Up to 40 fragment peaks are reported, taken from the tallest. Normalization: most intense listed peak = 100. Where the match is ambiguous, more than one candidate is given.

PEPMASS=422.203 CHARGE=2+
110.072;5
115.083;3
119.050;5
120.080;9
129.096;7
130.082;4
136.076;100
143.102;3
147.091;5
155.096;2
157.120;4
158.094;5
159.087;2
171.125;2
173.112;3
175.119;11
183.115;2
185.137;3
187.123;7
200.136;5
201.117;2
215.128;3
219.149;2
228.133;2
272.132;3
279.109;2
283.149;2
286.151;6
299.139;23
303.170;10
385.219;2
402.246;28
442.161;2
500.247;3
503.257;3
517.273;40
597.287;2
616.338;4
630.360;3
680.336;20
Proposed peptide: YYDVGAR (probable)
PTMs: none; Theoretical neutral mass: 842.3923 Da; Backbone bonds with an ion: 4 of 6; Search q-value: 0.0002; Protein match: Mucin-5B (MUC5B, Q9HC84); Location: 1227-1233; Precursor neutral mass: 842.391 Da; Residues whose order the peaks leave open: V4-A6
Interpreted peaks:
mz,ion
136.076,imm. Y
158.094,y1-NH3
175.119,y1
228.133,int. VGA
286.151,y3-NH3
299.139,a2
385.219,y4-NH3
402.246,y4
442.161,b3
500.247,y5-NH3
517.273,y5
680.336,y6

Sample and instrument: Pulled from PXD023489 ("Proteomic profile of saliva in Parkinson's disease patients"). The origin of the sample is Homo sapiens. Conditions of this sample: material: saliva. The peptides come from proteins digested with trypsin. Spectra were acquired on Q Exactive.